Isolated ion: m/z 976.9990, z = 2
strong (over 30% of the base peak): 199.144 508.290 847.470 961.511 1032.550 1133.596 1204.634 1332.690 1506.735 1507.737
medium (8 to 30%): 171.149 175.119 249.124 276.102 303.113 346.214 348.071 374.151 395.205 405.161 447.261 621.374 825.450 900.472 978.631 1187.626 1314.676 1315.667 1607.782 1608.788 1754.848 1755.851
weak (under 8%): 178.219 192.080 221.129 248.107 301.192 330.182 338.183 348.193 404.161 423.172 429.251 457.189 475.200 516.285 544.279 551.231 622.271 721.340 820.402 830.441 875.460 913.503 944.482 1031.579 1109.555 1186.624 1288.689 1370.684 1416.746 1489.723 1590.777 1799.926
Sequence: VVFTC(+71.04)QATANPEILGYR
Conf.: 90%
Modified residues: propionamide on C5
Formula: C87H137N23O26S
Monoisotopic mass: 1951.9826 Da
Precursor mass error: +0.4 ppm
Share of listed intensity explained: 88%
Cleavages seen: 14 of 16
Protein: Kin of IRRE-like protein 1 (KIRREL1, Q96J84)
Organism: Homo sapiens
Neutral mass: 1951.983 Da
Order taken from the database: P11-E12
Interpreted peaks: a2 at 171.149, y1 at 175.119, b2 at 199.144, internal FT-CO at 221.129, internal TC(+71.04)-CO at 248.107, internal FT at 249.124, internal TC(+71.04) at 276.102, internal C(+71.04)Q at 303.113, internal VFT-H2O at 330.182, y2 at 338.183, b3 at 346.214, internal VFT at 348.193, internal C(+71.04)QA at 374.151, y3 at 395.205, internal TC(+71.04)Q at 404.161, internal FTC(+71.04)-H2O at 405.161, internal FTC(+71.04) at 423.172, b4-H2O at 429.251, b4 at 447.261, internal TC(+71.04)QA at 475.200, y4 at 508.290, internal FTC(+71.04)Q at 551.231, y5 at 621.374, b7 at 820.402, y7-NH3 at 830.441, y7 at 847.470, y8-NH3 at 944.482, y8 at 961.511, y9 at 1032.550, y10 at 1133.596, y11-H2O at 1186.624, y11 at 1204.634, y12-H2O at 1314.676, y12-NH3 at 1315.667, y12 at 1332.690, y13-NH3 at 1489.723, y13 at 1506.735, y13 iso1 at 1507.737, y14-NH3 at 1590.777, y14 at 1607.782, y14 iso1 at 1608.788, y15 at 1754.848, y15 iso1 at 1755.851

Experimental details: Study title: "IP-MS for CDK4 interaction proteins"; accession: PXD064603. The specimen is from Homo sapiens. The digestion used trypsin. Acquired on Orbitrap Fusion Lumos with HCD.